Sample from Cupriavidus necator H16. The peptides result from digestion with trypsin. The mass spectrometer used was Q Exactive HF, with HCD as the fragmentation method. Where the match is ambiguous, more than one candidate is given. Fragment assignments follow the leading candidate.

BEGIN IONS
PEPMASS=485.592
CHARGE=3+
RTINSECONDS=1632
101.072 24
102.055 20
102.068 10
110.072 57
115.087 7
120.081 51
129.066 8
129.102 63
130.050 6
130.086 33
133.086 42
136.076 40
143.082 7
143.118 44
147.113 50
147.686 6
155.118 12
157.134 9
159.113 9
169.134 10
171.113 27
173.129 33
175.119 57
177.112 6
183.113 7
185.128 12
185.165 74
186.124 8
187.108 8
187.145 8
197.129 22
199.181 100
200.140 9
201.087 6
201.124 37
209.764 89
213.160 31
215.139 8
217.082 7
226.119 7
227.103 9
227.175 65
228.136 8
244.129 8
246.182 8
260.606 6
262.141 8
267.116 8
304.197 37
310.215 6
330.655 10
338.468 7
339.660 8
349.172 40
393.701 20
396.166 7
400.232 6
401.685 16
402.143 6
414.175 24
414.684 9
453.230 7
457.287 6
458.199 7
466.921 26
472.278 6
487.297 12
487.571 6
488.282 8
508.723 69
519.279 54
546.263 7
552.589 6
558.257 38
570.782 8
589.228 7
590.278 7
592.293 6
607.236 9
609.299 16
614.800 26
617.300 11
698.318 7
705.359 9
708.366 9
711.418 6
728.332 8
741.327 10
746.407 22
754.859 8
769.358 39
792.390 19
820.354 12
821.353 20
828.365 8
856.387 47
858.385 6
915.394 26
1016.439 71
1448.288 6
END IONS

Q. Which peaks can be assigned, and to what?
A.
175.119	y1 +R
741.327	y6
828.365	y7 +S
414.684	y7++
915.394	y8 +S
458.199	y8++
1016.439	y9 +T
508.723	y9++
558.257	y10++ +V
614.800	y11++ +I
227.175	b2 +LL
199.181	a2
102.055	Imm-E
110.072	Imm-H

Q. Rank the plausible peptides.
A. LLIVTSSANHDER (99%)

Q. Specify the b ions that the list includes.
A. b2.

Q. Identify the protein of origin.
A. Cytochrome P450 (H16_B1279, Q0K1Q5), residues 345 to 357.

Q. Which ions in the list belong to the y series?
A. y1, y6, y7, y8, y9, y10 and y11.

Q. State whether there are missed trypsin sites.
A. Zero missed sites.